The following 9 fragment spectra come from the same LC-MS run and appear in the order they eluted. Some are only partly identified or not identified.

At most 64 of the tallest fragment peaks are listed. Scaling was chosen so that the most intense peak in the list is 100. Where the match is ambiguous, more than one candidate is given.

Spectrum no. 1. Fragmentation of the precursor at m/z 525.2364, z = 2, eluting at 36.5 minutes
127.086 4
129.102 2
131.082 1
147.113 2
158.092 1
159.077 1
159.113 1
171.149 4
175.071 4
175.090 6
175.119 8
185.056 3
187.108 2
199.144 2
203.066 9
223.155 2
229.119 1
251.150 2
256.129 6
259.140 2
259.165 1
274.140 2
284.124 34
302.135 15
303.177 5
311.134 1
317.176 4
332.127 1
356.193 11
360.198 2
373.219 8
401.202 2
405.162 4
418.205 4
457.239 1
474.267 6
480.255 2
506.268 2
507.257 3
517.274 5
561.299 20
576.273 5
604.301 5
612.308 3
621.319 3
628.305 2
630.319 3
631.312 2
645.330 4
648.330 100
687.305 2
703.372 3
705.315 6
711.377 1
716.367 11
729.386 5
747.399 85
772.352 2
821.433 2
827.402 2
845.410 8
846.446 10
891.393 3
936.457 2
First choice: SAWETDQGR
Match confidence: 90%
Precursor mass error: +0.8 ppm
Labelled peaks: [(131.082, "a2"), (158.092, "y1-NH3"), (159.077, "b2"), (175.119, "y1"), (360.198, "y3"), (576.273, "y5"), (687.305, "y6-H2O"), (705.315, "y6"), (891.393, "y7")]

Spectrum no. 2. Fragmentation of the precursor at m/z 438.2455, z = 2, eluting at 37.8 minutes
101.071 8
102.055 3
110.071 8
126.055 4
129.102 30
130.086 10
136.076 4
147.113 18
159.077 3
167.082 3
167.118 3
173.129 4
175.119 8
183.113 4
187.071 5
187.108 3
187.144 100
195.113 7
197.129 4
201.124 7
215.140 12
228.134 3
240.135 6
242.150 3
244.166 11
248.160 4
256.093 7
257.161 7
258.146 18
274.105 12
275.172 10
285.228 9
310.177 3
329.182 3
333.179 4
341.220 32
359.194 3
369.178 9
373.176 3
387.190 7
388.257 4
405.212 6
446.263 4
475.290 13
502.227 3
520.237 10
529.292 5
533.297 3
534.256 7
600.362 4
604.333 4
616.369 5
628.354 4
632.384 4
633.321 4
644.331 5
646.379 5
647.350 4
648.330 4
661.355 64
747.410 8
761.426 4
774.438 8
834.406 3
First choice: TLGESLQK
Match confidence: 99%
Precursor mass error: +0.5 ppm
Labelled peaks: [(101.071, "imm(Q)"), (102.055, "imm(E)"), (129.102, "y1-H2O"), (130.086, "y1-NH3"), (147.113, "y1"), (159.077, "internal-GE-CO"), (173.129, "internal-SL-CO"), (183.113, "internal-SL-H2O"), (187.071, "internal-GE"), (187.144, "a2"), (197.129, "b2-H2O"), (201.124, "internal-SL"), (215.140, "b2"), (242.150, "internal-LQ"), (244.166, "a3"), (256.093, "internal-GES-H2O"), (257.161, "y2-H2O"), (258.146, "y2-NH3"), (274.105, "internal-GES"), (275.172, "y2"), (329.182, "internal-SLQ"), (387.190, "internal-LGES"), (388.257, "y3"), (475.290, "y4"), (604.333, "y5"), (644.331, "y6-NH3"), (661.355, "y6"), (774.438, "y7")]

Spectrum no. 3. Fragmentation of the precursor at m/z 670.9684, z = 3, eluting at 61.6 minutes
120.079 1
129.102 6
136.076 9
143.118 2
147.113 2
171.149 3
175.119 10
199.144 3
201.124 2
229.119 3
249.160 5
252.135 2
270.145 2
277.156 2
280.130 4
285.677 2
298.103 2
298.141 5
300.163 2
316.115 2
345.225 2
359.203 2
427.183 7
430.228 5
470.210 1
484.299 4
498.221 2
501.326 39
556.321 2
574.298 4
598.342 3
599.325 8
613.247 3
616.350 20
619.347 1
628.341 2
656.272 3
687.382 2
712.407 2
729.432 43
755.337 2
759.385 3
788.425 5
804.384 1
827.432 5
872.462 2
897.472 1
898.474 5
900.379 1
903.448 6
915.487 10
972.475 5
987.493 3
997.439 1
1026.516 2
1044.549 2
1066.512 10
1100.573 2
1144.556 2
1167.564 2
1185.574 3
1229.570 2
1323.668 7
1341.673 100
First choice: GEKPC[Carbamidomethyl]VDNLNEVADC[Carbamidomethyl]YK
Match confidence: 90%
Precursor mass error: +0.5 ppm
Labelled peaks: [(129.102, "y1-H2O"), (136.076, "imm(Y)"), (147.113, "y1"), (298.141, "b3-NH3"), (470.210, "y3"), (656.272, "y5"), (755.337, "y6"), (900.379, "b8")]

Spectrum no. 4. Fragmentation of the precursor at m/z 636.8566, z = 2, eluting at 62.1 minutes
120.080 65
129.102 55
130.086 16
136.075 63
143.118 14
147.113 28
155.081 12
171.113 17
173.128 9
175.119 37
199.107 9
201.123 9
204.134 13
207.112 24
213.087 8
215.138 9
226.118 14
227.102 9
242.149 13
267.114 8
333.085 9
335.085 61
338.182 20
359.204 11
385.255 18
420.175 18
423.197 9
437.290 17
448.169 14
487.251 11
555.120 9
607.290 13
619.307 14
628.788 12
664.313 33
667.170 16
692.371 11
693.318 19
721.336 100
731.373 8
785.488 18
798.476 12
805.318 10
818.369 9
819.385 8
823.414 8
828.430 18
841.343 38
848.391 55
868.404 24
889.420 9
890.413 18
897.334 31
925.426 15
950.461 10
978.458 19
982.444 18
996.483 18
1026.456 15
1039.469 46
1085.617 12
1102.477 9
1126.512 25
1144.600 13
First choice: KDLEVEVEALK
Match confidence: 60%
Labelled peaks: [(129.102, "y1-H2O"), (130.086, "y1-NH3"), (147.113, "y1"), (226.118, "b2-H2O"), (227.102, "b2-NH3"), (996.483, "b9-NH3"), (1144.600, "y10")]

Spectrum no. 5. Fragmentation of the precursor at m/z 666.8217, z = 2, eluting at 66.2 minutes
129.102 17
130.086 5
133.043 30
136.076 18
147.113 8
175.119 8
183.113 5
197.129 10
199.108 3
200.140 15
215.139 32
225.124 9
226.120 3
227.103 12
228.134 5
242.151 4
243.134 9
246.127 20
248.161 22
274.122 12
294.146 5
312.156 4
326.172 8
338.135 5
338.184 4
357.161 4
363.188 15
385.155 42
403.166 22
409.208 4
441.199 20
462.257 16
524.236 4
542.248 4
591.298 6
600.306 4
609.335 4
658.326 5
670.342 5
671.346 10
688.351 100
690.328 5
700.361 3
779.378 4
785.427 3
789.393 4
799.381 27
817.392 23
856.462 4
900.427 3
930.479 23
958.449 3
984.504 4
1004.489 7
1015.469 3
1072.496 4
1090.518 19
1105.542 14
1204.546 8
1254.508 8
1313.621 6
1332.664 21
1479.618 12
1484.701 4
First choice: ELC[Carbamidomethyl]LEPEVDTK
Match confidence: 99%
Precursor mass error: +0.7 ppm
Labelled peaks: [(129.102, "y1-H2O"), (130.086, "y1-NH3"), (133.043, "imm(C(cam))"), (147.113, "y1"), (199.108, "internal-EP-CO"), (215.139, "a2"), (225.124, "b2-H2O"), (227.103, "internal-EP"), (243.134, "b2"), (246.127, "internal-LC[Carbamidomethyl]-CO"), (248.161, "y2"), (274.122, "internal-LC[Carbamidomethyl]"), (326.172, "internal-PEV"), (363.188, "y3"), (385.155, "b3-H2O"), (403.166, "b3"), (441.199, "internal-PEVD"), (462.257, "y4"), (542.248, "internal-PEVDT"), (591.298, "y5"), (670.342, "y6-H2O"), (688.351, "y6"), (799.381, "y7-H2O"), (817.392, "y7"), (930.479, "y8"), (1072.496, "y9-H2O"), (1090.518, "y9")]
Probably co-isolated: NLTSQVEDAVEK (2+), giving b2 228.134, y6 690.328, b9 958.449, y9 1004.489, y10 1105.542

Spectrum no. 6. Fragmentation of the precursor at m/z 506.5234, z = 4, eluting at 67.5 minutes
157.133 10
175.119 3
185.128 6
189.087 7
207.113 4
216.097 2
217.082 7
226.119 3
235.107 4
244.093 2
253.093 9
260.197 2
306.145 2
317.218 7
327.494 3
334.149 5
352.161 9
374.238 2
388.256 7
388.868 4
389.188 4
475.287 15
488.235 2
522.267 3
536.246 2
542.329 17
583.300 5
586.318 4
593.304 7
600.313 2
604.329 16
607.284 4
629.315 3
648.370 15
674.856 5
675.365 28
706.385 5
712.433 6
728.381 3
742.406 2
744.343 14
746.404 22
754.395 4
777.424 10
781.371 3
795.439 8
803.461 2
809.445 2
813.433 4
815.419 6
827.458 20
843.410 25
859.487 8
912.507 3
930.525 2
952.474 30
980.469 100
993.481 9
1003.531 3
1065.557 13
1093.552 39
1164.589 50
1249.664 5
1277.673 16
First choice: HDVPSAHVHIALAAESAGLK
Match confidence: 99%
Precursor mass error: -0.1 ppm
Labelled peaks: [(157.133, "internal-IA-CO"), (185.128, "internal-IA"), (189.087, "internal-ES-CO"), (216.097, "internal-SAG"), (217.082, "internal-ES"), (253.093, "b2"), (260.197, "y2"), (317.218, "y3"), (327.494, "b9^3+"), (334.149, "b3-H2O"), (352.161, "b3"), (388.256, "y4"), (388.868, "b11^3+"), (475.287, "y5"), (536.246, "b5"), (586.318, "y6-H2O"), (604.329, "y6"), (607.284, "b6"), (629.315, "internal-PSAHVH"), (674.856, "b13^2+"), (675.365, "y7"), (744.343, "b7"), (746.404, "y8"), (815.419, "a8"), (827.458, "y17-H2O^2+"), (843.410, "b8"), (859.487, "y9"), (912.507, "y10-H2O"), (930.525, "y10"), (952.474, "a9"), (980.469, "b9"), (1065.557, "a10"), (1093.552, "b10"), (1164.589, "b11"), (1277.673, "b12")]

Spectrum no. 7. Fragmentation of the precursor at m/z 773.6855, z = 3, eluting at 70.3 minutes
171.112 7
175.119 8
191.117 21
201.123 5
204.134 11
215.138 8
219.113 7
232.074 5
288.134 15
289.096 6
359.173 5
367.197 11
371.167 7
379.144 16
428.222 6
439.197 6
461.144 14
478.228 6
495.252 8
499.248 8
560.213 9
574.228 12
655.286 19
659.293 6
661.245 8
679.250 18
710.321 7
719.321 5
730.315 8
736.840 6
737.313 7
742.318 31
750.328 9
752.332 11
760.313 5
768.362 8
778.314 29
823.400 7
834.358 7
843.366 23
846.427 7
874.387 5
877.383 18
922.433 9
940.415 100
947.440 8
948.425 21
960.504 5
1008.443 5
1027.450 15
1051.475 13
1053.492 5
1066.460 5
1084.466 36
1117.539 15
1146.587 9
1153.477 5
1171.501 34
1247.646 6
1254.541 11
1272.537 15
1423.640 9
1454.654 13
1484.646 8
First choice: AFC[Carbamidomethyl]AGGDVVAVTSGSPTSC[Carbamidomethyl]QYGK
Match confidence: 99%
Precursor mass error: +1.7 ppm
Labelled peaks: [(171.112, "internal-VA"), (191.117, "a2"), (201.123, "internal-VT"), (204.134, "y2"), (219.113, "b2"), (232.074, "internal-C[Carbamidomethyl]A"), (289.096, "internal-C[Carbamidomethyl]Q"), (367.197, "y3"), (379.144, "b3"), (478.228, "y4-NH3"), (495.252, "y4"), (574.228, "internal-PTSC[Carbamidomethyl]Q"), (655.286, "y5"), (661.245, "b7-H2O"), (679.250, "b7"), (742.318, "y6"), (760.313, "b8-H2O"), (778.314, "b8"), (843.366, "y7"), (877.383, "b9"), (940.415, "y8"), (948.425, "b10"), (1027.450, "y9"), (1066.460, "y10-H2O"), (1084.466, "y10"), (1171.501, "y11"), (1254.541, "y12-H2O")]

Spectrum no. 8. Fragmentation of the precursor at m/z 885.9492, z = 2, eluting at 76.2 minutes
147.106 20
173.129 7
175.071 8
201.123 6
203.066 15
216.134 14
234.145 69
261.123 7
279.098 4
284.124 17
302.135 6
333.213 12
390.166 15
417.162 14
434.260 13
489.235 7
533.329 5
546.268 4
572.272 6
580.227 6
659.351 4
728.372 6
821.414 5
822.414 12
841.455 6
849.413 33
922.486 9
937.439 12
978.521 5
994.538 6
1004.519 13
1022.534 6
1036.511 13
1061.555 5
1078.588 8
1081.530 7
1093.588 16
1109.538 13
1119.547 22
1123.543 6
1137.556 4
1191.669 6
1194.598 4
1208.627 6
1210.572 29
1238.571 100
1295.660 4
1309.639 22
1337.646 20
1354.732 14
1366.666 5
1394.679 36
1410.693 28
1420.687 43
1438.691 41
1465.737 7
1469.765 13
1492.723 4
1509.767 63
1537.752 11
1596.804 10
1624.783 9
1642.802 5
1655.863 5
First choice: DSVDYLRPYEVTVSK
Match confidence: 99%
Precursor mass error: +0.2 ppm
Labelled peaks: [(173.129, "internal-VT-CO"), (175.071, "a2"), (201.123, "internal-VT"), (203.066, "b2"), (216.134, "y2-H2O"), (234.145, "y2"), (261.123, "internal-PY"), (279.098, "internal-DY"), (284.124, "b3-H2O"), (302.135, "b3"), (333.213, "y3"), (390.166, "internal-PYE"), (417.162, "b4"), (434.260, "y4"), (489.235, "internal-PYEV"), (533.329, "y5"), (546.268, "internal-RPYE"), (580.227, "b5"), (821.414, "a7"), (849.413, "b7"), (922.486, "y8"), (1061.555, "y9-NH3"), (1078.588, "y9"), (1081.530, "a9"), (1109.538, "b9"), (1191.669, "y10"), (1210.572, "a10"), (1238.571, "b10"), (1309.639, "a11"), (1337.646, "b11"), (1354.732, "y11"), (1410.693, "a12"), (1420.687, "b12-H2O"), (1438.691, "b12"), (1469.765, "y12"), (1509.767, "a13"), (1537.752, "b13"), (1624.783, "b14"), (1655.863, "y14")]

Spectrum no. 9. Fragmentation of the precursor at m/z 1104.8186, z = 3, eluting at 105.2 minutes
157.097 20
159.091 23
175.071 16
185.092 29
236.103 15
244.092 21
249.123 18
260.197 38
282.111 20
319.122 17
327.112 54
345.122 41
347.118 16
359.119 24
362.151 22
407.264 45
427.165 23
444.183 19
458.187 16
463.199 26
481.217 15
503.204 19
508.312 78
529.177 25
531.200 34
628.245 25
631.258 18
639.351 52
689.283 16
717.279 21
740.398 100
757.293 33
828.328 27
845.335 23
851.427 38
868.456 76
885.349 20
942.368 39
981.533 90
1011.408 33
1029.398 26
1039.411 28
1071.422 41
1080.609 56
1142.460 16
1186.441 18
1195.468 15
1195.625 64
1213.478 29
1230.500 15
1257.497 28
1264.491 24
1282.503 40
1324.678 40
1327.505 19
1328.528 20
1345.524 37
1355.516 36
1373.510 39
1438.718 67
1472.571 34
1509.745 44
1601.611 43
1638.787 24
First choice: DSPSC[Carbamidomethyl]WWQGHSSC[Carbamidomethyl]VEANEDVLQTMTFIK
Match confidence: 99%
Precursor mass error: +0.5 ppm
Labelled peaks: [(157.097, "internal-SP-CO"), (159.091, "imm(W)"), (175.071, "a2"), (185.092, "internal-SP"), (244.092, "internal-NE"), (249.123, "internal-TF"), (260.197, "y2"), (282.111, "b3-H2O"), (319.122, "internal-C[Carbamidomethyl]W-CO"), (327.112, "internal-PSC[Carbamidomethyl]-H2O"), (345.122, "internal-PSC[Carbamidomethyl]"), (347.118, "internal-C[Carbamidomethyl]W"), (359.119, "internal-NED"), (407.264, "y3"), (458.187, "internal-NEDV"), (508.312, "y4"), (531.200, "internal-PSC[Carbamidomethyl]W"), (639.351, "y5"), (717.279, "internal-PSC[Carbamidomethyl]WW"), (740.398, "y6"), (845.335, "internal-PSC[Carbamidomethyl]WWQ"), (851.427, "y7-NH3"), (868.456, "y7"), (981.533, "y8"), (1080.609, "y9"), (1195.625, "y10"), (1324.678, "y11"), (1438.718, "y12"), (1509.745, "y13"), (1638.787, "y14")]

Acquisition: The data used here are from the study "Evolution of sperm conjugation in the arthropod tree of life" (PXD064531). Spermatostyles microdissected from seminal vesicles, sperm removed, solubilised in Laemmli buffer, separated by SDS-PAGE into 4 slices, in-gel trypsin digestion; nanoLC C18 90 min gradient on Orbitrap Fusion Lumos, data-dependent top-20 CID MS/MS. Sample details: organism: Cuerna striata; material: spermatostyles (pooled from several males); extract: SDS-PAGE gel slice, in-gel tryptic digest; fraction: gel slice 4. The sample was digested using trypsin. MS/MS acquired on Orbitrap Fusion Lumos.